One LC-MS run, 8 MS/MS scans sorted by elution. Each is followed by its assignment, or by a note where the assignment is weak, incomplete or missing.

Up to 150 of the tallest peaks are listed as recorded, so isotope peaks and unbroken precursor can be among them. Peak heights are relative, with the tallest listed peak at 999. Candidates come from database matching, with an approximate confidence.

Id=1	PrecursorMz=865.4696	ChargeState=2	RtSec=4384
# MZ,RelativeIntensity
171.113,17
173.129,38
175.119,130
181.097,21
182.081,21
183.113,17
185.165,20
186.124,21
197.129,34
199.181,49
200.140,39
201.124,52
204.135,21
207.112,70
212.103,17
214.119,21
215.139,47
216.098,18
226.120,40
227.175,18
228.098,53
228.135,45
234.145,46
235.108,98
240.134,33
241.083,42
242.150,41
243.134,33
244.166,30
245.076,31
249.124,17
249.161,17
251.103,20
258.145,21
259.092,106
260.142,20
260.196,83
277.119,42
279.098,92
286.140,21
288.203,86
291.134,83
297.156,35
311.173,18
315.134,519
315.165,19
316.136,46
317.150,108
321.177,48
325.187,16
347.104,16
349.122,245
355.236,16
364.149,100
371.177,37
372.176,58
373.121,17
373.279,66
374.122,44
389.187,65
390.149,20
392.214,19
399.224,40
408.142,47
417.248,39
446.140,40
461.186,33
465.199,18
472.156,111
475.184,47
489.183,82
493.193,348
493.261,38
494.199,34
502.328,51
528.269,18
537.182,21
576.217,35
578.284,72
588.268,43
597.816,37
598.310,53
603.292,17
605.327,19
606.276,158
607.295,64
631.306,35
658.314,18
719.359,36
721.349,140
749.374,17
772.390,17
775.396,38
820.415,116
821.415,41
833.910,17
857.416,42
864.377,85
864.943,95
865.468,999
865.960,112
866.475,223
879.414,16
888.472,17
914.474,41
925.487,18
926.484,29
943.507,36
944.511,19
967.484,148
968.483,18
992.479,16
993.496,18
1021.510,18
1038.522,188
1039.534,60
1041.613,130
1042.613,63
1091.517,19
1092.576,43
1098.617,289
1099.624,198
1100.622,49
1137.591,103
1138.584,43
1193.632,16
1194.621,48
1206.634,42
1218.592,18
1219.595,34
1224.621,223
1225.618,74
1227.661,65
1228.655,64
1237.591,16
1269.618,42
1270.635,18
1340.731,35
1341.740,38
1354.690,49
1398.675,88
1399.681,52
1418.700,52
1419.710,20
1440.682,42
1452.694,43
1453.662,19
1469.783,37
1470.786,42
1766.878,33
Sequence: AVSMIEKDELEVPLR at M+1
ID confidence: 0.65
Ions assigned: 175.119 [y1+] | 288.203 [y2+] | 1098.617 [y9+] | 1227.661 [y10+] | 1340.731 [y11+] | 171.113 [b2+] | 258.145 [b3+] | 389.187 [b4+] | 631.306 [b6+] | 605.327 [y10-H2O++] | 240.134 [b3-H2O+] | 371.177 [b4-H2O+] | 857.416 [b8-NH3+] | 1099.624 [y9+ isotope] | 1100.622 [y9+ 2nd isotope] | 1228.655 [y10+ isotope] | 1341.740 [y11+ isotope]

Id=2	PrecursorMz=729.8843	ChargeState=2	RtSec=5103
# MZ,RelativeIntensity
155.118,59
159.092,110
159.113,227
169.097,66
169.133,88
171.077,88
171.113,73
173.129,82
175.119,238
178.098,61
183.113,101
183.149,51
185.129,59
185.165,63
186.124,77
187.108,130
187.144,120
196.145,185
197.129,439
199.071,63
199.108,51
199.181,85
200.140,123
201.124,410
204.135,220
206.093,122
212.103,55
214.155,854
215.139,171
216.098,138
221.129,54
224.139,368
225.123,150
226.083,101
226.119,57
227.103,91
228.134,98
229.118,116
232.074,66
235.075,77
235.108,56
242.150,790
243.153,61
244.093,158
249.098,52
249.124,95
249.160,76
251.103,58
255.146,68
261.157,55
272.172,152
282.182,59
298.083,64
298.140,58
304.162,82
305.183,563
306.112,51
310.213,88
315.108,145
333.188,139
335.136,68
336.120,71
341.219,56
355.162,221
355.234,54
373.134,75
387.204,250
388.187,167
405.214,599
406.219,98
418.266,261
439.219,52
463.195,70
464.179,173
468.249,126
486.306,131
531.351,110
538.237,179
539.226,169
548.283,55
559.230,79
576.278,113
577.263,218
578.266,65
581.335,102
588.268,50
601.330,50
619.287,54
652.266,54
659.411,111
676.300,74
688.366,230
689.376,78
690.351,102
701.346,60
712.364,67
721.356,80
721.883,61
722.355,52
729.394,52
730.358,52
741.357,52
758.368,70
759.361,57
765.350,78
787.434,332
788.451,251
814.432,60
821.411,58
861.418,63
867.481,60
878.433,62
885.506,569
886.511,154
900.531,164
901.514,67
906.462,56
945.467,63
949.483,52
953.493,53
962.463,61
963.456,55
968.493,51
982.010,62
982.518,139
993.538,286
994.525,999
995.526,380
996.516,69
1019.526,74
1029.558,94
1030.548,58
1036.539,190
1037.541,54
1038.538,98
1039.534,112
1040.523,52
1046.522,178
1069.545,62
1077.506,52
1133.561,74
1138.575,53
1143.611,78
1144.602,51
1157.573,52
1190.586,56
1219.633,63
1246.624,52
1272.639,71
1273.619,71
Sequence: SVENQ(+0.98)IVSDTIPR
ID confidence: 0.80
Lower-ranked matches: SVEN(+0.98)QIVSDTIPR - 0.10
The doubt is over which residue is modified.
Ions assigned (first sequence): 175.119 [y1+] | 272.172 [y2+] | 486.306 [y4+] | 601.330 [y5+] | 688.366 [y6+] | 787.434 [y7+] | 900.531 [y8+] | 1029.558 [y9+] | 1143.611 [y10+] | 1272.639 [y11+] | 187.108 [b2+] | 559.230 [b5+] | 255.146 [y2-NH3+] | 169.097 [b2-H2O+] | 298.140 [b3-H2O+] | 159.113 [a2+] | 721.356 [precursor-NH3++]

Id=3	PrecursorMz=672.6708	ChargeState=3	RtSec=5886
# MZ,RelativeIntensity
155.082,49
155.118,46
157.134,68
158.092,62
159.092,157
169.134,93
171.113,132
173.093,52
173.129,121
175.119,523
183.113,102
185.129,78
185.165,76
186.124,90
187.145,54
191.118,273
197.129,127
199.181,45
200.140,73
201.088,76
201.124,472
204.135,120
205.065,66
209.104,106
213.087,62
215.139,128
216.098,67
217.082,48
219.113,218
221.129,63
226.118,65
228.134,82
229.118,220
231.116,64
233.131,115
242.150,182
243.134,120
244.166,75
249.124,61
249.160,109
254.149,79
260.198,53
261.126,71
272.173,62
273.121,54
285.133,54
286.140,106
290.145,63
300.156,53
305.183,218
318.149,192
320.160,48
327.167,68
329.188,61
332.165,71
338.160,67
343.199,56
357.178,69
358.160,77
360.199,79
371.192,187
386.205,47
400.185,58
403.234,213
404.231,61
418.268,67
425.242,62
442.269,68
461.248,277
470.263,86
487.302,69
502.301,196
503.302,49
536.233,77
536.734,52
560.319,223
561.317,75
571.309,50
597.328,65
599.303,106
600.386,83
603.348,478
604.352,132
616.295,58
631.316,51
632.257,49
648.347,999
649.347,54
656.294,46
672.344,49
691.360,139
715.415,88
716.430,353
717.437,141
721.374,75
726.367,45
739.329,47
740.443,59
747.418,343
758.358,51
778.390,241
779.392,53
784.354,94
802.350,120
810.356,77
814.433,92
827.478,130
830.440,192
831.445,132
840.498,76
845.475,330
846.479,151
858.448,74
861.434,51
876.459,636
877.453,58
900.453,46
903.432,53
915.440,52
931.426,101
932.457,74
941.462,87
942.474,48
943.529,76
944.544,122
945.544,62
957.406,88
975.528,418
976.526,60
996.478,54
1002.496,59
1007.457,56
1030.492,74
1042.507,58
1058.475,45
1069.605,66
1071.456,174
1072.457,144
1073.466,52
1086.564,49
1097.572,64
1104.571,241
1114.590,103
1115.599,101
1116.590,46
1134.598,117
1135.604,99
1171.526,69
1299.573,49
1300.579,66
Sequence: FGEM(+15.99)HPDLNIELTVIDR at M+1
ID confidence: 0.55
Lower-ranked matches: FGEM(+15.99)HPDLN(+0.98)IELTVIDR - 0.35
The 1 Da shift has two readings: isotope or deamidation.
Ions assigned (first sequence): 175.119 [y1+] | 290.145 [y2+] | 403.234 [y3+] | 502.301 [y4+] | 603.348 [y5+] | 716.430 [y6+] | 845.475 [y7+] | 1299.573 [b11+] | 158.092 [y1-NH3+] | 273.121 [y2-NH3+] | 386.205 [y3-NH3+] | 503.302 [y4+ isotope] | 604.352 [y5+ isotope] | 717.437 [y6+ isotope] | 846.479 [y7+ isotope] | 1300.579 [b11+ isotope]

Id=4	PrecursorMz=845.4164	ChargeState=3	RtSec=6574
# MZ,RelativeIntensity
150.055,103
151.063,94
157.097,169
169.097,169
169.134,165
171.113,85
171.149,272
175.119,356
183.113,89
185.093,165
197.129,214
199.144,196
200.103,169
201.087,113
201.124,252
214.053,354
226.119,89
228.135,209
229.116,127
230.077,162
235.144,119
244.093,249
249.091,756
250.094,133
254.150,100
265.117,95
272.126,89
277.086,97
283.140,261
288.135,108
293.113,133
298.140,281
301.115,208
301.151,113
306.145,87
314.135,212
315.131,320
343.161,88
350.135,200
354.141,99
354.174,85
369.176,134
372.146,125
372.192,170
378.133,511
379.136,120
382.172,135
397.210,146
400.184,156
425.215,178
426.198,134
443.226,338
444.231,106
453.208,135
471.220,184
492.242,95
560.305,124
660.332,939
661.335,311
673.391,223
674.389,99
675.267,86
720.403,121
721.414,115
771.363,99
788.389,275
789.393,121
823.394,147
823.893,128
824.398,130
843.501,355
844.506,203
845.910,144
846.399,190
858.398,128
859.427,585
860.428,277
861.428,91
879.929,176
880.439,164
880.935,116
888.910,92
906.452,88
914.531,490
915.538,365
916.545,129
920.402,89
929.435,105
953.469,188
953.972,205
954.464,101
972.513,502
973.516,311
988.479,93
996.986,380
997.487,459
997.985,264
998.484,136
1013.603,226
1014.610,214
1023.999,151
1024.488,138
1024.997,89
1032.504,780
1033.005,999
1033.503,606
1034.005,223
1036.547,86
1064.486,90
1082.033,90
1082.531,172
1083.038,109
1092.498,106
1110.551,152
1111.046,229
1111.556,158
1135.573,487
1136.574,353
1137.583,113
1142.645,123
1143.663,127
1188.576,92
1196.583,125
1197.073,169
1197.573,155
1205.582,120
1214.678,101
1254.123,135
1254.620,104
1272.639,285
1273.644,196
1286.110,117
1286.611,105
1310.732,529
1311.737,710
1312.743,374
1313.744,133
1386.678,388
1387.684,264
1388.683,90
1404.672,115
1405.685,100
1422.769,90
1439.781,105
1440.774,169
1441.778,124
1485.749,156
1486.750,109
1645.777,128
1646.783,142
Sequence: not identified

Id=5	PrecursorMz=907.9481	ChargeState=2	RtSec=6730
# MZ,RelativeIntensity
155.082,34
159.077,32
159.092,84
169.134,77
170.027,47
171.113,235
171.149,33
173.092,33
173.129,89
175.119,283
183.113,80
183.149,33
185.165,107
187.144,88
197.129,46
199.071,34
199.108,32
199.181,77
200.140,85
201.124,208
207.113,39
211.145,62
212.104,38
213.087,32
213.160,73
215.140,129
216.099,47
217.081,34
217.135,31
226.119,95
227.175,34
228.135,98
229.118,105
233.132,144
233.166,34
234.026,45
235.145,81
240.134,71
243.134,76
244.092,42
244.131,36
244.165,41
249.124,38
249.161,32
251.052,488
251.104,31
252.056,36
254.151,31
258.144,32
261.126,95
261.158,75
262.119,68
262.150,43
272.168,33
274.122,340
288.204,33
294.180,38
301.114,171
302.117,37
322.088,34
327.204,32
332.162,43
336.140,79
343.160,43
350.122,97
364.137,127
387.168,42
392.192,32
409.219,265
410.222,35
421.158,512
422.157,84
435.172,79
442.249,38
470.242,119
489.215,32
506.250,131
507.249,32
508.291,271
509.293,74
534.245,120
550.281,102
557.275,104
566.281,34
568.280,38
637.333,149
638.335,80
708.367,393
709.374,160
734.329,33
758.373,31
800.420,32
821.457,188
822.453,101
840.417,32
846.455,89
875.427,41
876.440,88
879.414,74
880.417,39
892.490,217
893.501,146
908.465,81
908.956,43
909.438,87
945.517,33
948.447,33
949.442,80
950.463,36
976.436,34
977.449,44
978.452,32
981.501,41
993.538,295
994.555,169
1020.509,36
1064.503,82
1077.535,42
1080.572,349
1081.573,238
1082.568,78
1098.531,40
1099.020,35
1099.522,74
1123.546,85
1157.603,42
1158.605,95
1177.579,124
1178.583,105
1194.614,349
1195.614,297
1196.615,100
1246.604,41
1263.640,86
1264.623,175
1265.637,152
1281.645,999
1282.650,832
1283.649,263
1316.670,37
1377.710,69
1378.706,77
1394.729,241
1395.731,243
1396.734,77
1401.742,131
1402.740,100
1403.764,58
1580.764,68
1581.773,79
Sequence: AVCM(+15.99)ISNSTAIAEVFSR
ID confidence: 0.99
Intensity explained: 65%
Ions assigned: 175.119 [y1+] | 262.150 [y2+] | 409.219 [y3+] | 508.291 [y4+] | 637.333 [y5+] | 708.367 [y6+] | 821.457 [y7+] | 892.490 [y8+] | 993.538 [y9+] | 1080.572 [y10+] | 1194.614 [y11+] | 1281.645 [y12+] | 1394.729 [y13+] | 171.113 [b2+] | 274.122 [b3+] | 421.158 [b4+] | 534.245 [b5+] | 392.192 [y3-NH3+] | 1177.579 [y11-NH3+] | 1263.640 [y12-H2O+] | 1264.623 [y12-NH3+] | 1377.710 [y13-NH3+] | 470.242 [b5-CH4SO+] | 557.275 [b6-CH4SO+] | 506.250 [a5+] | 155.082 [int(TA-H2O)] | 173.092 [int(TA)] | 173.129 [int(IS-CO)] | 183.113 [int(IS-H2O)] | 201.124 [int(IS)] | 229.118 [int(EV)] | 233.132 [int(M(+15.99)I-CO)] | 251.052 [int(CM(+15.99))] | 261.126 [int(M(+15.99)I)] | 350.122 [int(VCM(+15.99))] | 364.137 [int(CM(+15.99)I)] | 252.056 [int(CM(+15.99)) isotope] | 410.222 [y3+ isotope] | 507.249 [a5+ isotope] | 509.293 [y4+ isotope] | 638.335 [y5+ isotope] | 709.374 [y6+ isotope] | 1081.573 [y10+ isotope] | 1082.568 [y10+ 2nd isotope] | 1178.583 [y11-NH3+ isotope] | 1195.614 [y11+ isotope] | 1196.615 [y11+ 2nd isotope] | 1265.637 [y12-NH3+ isotope] | 1282.650 [y12+ isotope] | 1283.649 [y12+ 2nd isotope] | 1378.706 [y13-NH3+ isotope] | 1395.731 [y13+ isotope] | 1396.734 [y13+ 2nd isotope]

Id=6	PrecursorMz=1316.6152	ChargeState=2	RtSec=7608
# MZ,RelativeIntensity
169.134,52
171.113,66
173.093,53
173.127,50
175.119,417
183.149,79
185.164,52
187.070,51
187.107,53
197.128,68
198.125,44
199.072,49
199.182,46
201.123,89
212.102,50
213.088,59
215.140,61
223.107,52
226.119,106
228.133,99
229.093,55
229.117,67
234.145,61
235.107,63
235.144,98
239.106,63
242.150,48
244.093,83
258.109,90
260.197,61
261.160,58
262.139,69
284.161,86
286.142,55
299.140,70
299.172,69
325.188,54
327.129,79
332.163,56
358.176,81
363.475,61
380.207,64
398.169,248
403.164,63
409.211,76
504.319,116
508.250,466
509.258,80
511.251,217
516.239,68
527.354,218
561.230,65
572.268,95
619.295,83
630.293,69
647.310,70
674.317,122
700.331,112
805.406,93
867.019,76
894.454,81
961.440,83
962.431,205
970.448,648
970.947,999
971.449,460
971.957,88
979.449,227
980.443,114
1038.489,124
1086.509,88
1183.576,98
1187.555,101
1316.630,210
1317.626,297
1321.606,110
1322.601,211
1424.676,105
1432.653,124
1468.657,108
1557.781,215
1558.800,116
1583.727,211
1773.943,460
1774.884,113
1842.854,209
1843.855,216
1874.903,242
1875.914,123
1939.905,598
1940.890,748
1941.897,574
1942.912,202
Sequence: LGTEGAYPPYNFINDAGEVDGFER at M+1
ID confidence: 0.90
Intensity explained: 42%
Ions assigned: 175.119 [y1+] | 508.250 [y4+] | 979.449 [y9+] | 1321.606 [y12+] | 1468.657 [y13+] | 1842.854 [y16+] | 1939.905 [y17+] | 970.448 [y17++] | 171.113 [b2+] | 961.440 [y9-H2O+] | 962.431 [y9-NH3+] | 511.251 [b6-H2O+] | 674.317 [b7-H2O+] | 244.093 [int(DAG)] | 258.109 [int(EGA)] | 286.142 [int(GEV)] | 332.163 [int(AYP)] | 358.176 [int(YPP)] | 509.258 [y4+ isotope] | 970.947 [y17++ isotope] | 971.449 [y17++ 2nd isotope] | 971.957 [y17++ 3rd isotope] | 1322.601 [y12+ isotope] | 1843.855 [y16+ isotope]

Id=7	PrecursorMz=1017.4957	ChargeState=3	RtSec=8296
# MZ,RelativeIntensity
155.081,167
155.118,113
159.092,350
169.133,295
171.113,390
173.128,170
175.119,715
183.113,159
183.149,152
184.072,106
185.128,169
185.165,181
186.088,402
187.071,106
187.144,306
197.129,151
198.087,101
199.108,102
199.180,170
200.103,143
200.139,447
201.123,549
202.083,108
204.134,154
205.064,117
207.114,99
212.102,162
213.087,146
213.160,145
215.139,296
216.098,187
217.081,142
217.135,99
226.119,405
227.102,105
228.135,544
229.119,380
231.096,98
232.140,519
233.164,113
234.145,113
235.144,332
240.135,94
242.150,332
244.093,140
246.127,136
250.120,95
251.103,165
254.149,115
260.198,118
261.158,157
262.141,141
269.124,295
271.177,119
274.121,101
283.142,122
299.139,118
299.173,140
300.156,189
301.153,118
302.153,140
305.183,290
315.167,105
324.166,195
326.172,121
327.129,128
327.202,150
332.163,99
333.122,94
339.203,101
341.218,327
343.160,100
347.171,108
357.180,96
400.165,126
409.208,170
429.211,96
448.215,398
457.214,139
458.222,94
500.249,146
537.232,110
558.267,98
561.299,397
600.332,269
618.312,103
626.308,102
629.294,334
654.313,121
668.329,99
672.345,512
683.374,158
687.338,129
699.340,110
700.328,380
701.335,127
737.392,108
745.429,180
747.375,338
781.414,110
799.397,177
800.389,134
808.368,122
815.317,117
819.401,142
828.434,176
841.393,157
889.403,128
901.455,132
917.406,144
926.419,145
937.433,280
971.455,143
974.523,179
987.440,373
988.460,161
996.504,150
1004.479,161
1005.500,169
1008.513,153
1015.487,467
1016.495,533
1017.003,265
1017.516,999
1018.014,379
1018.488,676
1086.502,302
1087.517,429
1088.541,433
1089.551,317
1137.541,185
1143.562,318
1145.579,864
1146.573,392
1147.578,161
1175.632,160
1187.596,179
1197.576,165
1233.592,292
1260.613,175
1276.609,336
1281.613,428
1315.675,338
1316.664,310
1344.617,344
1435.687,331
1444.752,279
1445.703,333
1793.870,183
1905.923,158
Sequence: no peptide assigned

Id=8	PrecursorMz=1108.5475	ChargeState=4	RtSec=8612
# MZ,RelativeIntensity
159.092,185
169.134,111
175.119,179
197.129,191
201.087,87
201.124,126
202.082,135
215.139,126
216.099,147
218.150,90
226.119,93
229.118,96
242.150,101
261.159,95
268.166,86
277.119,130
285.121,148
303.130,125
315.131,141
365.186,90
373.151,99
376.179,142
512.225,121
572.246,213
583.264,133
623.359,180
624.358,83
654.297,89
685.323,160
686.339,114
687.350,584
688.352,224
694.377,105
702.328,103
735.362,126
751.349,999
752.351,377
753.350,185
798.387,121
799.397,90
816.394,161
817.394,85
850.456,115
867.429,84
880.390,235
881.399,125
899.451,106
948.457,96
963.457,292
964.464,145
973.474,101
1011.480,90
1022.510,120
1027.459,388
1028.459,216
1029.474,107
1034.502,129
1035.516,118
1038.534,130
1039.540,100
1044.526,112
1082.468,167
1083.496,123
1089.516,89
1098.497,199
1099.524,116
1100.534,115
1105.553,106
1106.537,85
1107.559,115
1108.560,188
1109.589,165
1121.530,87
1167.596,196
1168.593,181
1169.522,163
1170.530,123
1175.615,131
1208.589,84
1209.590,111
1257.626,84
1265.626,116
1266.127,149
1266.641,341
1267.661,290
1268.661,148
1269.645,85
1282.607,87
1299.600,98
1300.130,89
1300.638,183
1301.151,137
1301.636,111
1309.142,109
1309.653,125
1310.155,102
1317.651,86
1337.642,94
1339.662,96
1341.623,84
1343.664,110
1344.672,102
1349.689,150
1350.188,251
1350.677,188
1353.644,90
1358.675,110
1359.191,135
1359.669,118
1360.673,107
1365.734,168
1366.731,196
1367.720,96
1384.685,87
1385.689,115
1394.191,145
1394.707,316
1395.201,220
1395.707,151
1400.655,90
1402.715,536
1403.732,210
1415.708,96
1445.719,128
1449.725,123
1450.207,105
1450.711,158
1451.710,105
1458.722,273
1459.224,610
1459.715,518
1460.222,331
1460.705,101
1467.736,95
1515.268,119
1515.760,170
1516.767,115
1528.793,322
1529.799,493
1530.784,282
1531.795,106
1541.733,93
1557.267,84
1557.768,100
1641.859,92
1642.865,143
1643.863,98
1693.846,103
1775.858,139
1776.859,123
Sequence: IHFMLSSYAPIISAEKAYHEQLSVAEITNSAFEPASMM(+15.99)AK at M+2
ID confidence: 0.40
Lower-ranked matches: IHFMLSSYAPIISAEKAYHEQ(+0.98)LSVAEITNSAFEPASMM(+15.99)AK at M+1 - 0.25; IHFMLSSYAPIISAEKAYHEQLSVAEITN(+0.98)SAFEPASMM(+15.99)AK at M+1 - 0.20
The 1 Da shift has two readings: isotope or deamidation.
Ions assigned (first sequence): 218.150 [y2+] | 365.186 [y3+] | 583.264 [y5+] | 654.297 [y6+] | 751.349 [y7+] | 376.179 [y7++] | 880.390 [y8+] | 1027.459 [y9+] | 1098.497 [y10+] | 816.394 [b7+] | 1265.626 [b22++] | 1309.142 [b23++] | 1358.675 [b24++] | 1394.191 [b25++] | 1458.722 [b26++] | 1515.268 [b27++] | 201.124 [y2-NH3+] | 687.350 [y7-CH4SO+] | 963.457 [y9-CH4SO+] | 1034.502 [y10-CH4SO+] | 1121.530 [y11-CH4SO+] | 798.387 [b7-H2O+] | 1300.130 [b23-H2O++] | 1300.638 [b23-NH3++] | 1349.689 [b24-H2O++] | 1385.689 [b25-NH3++] | 1449.725 [b26-H2O++] | 1450.207 [b26-NH3++] | 1557.267 [b28-NH3++] | 285.121 [int(TNS-H2O)] | 303.130 [int(TNS)] | 688.352 [y7-CH4SO+ isotope] | 752.351 [y7+ isotope] | 753.350 [y7+ 2nd isotope] | 799.397 [b7-H2O+ isotope] | 817.394 [b7+ isotope] | 881.399 [y8+ isotope] | 964.464 [y9-CH4SO+ isotope] | 1028.459 [y9+ isotope] | 1266.127 [b22++ isotope] | 1301.151 [b23-NH3++ isotope] | 1309.653 [b23++ isotope] | 1310.155 [b23++ 2nd isotope] | 1350.188 [b24-H2O++ isotope] | 1450.711 [b26-NH3++ isotope] | 1459.224 [b26++ isotope] | 1459.715 [b26++ 2nd isotope] | 1460.222 [b26++ 3rd isotope] | 1515.760 [b27++ isotope] | 1557.768 [b28-NH3++ isotope]

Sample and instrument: Peptides were produced with trypsin as the protease. The experiment used Q Exactive as its mass spectrometer.